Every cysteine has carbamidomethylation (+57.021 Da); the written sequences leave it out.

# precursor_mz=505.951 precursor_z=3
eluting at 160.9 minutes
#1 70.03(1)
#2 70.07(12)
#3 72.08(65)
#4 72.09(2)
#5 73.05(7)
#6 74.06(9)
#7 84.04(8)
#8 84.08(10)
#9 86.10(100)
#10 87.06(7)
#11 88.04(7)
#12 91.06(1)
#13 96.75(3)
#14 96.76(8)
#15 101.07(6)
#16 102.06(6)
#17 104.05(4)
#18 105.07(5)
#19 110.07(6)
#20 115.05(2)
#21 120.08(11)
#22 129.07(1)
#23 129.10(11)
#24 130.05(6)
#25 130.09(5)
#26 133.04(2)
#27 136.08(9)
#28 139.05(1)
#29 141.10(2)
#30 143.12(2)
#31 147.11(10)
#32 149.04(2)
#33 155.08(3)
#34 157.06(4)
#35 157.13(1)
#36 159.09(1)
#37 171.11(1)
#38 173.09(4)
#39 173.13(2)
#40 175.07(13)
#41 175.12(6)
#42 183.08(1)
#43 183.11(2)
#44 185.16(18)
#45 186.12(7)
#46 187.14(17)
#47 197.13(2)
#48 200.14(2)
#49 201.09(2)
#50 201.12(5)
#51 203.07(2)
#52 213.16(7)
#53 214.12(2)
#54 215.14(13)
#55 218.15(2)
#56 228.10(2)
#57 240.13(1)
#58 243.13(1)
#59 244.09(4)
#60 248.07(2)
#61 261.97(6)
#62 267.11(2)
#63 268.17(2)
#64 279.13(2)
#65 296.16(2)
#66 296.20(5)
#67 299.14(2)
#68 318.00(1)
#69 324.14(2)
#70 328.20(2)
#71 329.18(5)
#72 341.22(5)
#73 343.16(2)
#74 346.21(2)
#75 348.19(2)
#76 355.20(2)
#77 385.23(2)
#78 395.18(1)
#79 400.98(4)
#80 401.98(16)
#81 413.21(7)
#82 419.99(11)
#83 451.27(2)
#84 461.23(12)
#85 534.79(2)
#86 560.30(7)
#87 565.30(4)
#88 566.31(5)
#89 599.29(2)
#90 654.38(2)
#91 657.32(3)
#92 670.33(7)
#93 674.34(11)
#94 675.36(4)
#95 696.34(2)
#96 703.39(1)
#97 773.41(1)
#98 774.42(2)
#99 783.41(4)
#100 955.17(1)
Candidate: IVTITGSAVNVDQAK - 99%
Modifications: none
Formula: C65H114N18O23
Calculated mass: 1514.8304 Da
Share of listed intensity explained: 60%
Cleavages seen: 8 of 14
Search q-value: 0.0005
Assigned peaks: {"147.11": "y1", "74.06": "y1^2", "218.15": "y2", "346.21": "y3", "461.23": "y4", "560.30": "y5", "674.34": "y6", "773.41": "y7", "213.16": "b2", "129.10": "y1-H2O", "130.09": "y1-NH3", "200.14": "y2-H2O", "201.12": "y2-NH3", "328.20": "y3-H2O", "329.18": "y3-NH3", "657.32": "y6-NH3", "296.20": "b3-H2O", "654.38": "b7-H2O", "185.16": "a2", "143.12": "int. AV-CO", "171.11": "int. AV", "186.12": "int. VN-CO", "187.14": "int. TI-CO", "197.13": "int. TI-H2O", "214.12": "int. VN", "215.14": "int. TI", "244.09": "int. DQ", "343.16": "int. VDQ", "72.08": "immonium V", "84.04": "immonium Q-NH3", "84.08": "immonium K-NH3", "86.10": "immonium L/I", "87.06": "immonium N", "88.04": "immonium D", "101.07": "immonium Q"}
Probable second peptide in the scan: DSSCATLLAWHEK (3+, m/z 506.57): b2 203.07, y3 413.21, y4 599.29, y5 670.33, y6 783.41

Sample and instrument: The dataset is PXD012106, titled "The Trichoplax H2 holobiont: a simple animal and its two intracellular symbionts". organism=Trichoplax sp. H2. Sample details: material: whole animals. The peptides result from digestion with trypsin. The instrument was Q Exactive, and the fragmentation method was HCD.